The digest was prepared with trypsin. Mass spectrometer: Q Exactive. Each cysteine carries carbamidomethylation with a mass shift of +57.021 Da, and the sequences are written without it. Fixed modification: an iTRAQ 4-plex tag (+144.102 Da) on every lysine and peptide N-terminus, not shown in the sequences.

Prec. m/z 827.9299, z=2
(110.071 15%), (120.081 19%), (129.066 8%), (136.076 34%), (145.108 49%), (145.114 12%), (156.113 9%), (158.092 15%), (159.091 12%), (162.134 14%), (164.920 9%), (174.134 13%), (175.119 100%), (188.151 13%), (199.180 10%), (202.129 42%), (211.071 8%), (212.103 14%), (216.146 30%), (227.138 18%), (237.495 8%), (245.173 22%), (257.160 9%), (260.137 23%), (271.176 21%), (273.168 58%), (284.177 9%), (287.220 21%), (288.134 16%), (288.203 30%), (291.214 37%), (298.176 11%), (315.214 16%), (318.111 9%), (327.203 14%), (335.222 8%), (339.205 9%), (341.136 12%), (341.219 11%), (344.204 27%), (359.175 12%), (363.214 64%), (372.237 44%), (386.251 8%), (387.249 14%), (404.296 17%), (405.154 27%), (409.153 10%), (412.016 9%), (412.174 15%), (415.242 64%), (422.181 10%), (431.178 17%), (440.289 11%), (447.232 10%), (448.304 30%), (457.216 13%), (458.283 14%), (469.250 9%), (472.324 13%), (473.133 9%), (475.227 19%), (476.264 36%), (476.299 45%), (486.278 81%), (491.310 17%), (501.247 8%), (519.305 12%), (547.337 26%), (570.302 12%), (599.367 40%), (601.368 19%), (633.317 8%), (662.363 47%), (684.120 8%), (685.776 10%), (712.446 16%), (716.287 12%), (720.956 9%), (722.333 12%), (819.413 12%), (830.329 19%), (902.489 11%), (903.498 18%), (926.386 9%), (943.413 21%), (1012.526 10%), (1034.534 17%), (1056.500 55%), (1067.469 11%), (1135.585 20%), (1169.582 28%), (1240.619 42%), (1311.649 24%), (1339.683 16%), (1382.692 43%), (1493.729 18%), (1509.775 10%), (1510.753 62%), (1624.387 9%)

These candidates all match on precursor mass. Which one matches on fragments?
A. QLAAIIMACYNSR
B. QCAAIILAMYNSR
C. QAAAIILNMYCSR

Result: C, QAAAIILNMYCSR.

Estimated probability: 99%
Peak annotations: 136.08 -> Y immonium, 145.11 -> whole tag, 158.09 -> y1-NH3, 175.12 -> y1, 245.17 -> a1, 273.17 -> b1, 327.20 -> int(AAAI), 341.22 -> int(ILN), 344.20 -> b2, 359.18 -> int(LNM), 387.25 -> a3, 405.15 -> y3-NH3, 409.15 -> int(NMY), 415.24 -> b3, 422.18 -> y3, 458.28 -> a4, 469.25 -> b4-NH3, 486.28 -> b4, 599.37 -> b5, 712.45 -> b6, 716.29 -> y5, 819.41 -> precursor-NH3++, 830.33 -> y6, 926.39 -> y7-NH3, 943.41 -> y7, 1056.50 -> y8, 1169.58 -> y9, 1240.62 -> y10, 1311.65 -> y11, 1382.69 -> y12